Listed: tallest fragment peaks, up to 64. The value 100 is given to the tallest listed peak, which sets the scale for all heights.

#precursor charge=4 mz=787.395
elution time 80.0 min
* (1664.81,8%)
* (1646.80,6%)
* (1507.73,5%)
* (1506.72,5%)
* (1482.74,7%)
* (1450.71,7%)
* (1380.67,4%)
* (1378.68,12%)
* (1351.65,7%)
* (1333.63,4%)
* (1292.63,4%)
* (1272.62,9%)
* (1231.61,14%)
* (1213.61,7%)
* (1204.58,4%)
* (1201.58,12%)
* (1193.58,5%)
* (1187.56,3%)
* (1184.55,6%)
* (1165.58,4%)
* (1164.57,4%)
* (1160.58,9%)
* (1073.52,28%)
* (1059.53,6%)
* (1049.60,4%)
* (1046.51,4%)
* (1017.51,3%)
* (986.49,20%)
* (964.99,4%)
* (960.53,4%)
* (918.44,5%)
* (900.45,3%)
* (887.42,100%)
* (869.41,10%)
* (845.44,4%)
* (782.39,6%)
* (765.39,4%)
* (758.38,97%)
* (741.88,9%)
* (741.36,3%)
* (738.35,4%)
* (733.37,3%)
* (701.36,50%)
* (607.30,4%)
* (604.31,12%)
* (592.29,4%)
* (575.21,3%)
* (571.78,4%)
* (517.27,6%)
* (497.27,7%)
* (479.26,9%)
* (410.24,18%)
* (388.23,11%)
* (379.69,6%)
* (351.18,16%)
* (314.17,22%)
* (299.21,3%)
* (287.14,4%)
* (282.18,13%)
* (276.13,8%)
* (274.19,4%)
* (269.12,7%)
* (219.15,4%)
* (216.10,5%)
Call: DVVFNYLHATAFQGTPLAQSVEGPSENVR
Conf.: 0.99
Other contenders: nothing close
Modifications: none; Elemental formula: C140H212N38O45; Explained intensity: 85%; Protein match: Cytochrome b-c1 complex subunit 1, mitochondrial (UQCRC1, P31800); Protein's organism: Bos taurus; Measured neutral mass: 3145.551 Da; Order taken from the database: D1-V3, F4-A9, P16-L17, V28-R29
Assigned peaks: 269.12 = int. QGT-H2O | 274.19 = y2 | 276.13 = int. FQ | 282.18 = int. PLA | 287.14 = int. QGT | 314.17 = b3 | 351.18 = y6^2+ | 379.69 = y7^2+ | 388.23 = y3 | 410.24 = int. PLAQ | 497.27 = int. PLAQS | 517.27 = y4 | 571.78 = b10-H2O^2+ | 592.29 = y11-H2O^2+ | 604.31 = y5 | 607.30 = b11-H2O^2+ | 701.36 = y6 | 733.37 = y14-NH3^2+ | 741.36 = y7-NH3 | 741.88 = y14^2+ | 758.38 = y7 | 782.39 = b14^2+ | 869.41 = y8-H2O | 887.42 = y8 | 964.99 = b18-NH3^2+ | 986.49 = y9 | 1059.53 = b9 | 1073.52 = y10 | 1160.58 = b10 | 1184.55 = y11-NH3 | 1201.58 = y11 | 1213.61 = b11-H2O | 1231.61 = b11 | 1272.62 = y12 | 1378.68 = b12 | 1482.74 = y14 | 1506.72 = b13 | 1507.73 = b13 isotope | 1646.80 = b15-H2O | 1664.81 = b15

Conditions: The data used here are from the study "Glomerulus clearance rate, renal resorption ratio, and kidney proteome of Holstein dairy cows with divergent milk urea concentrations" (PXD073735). Sample: Bos taurus. Sample details: strain: German Holstein; material: kidney cortex and medulla; medium: total mixed ration, 15% crude protein. The proteins had been digested by trypsin. Acquisition was done on Q Exactive HF.